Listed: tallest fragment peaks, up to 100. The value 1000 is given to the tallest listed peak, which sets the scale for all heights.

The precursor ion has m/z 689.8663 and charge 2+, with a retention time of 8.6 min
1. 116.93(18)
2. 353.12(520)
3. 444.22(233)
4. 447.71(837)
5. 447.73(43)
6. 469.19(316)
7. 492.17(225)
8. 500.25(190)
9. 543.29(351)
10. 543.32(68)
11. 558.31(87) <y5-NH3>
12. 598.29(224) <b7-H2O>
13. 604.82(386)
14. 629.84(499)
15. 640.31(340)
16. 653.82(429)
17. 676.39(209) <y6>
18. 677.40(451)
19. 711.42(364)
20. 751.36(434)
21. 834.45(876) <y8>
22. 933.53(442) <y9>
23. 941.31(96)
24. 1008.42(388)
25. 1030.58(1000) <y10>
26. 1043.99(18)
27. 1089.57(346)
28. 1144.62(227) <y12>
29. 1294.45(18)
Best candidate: YAGGPVASTSEVLK (90%)
Mods: none
Elemental formula: C61H99N15O21
Theoretical neutral mass: 1377.7140 Da
Error: +2.9 ppm
Backbone bonds with an ion: 5 of 13
Measured neutral mass: 1377.718 Da
Residues whose order the peaks leave open: Y1-A2, A7-S8, T9-K14

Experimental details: The enzyme used for digestion was trypsin.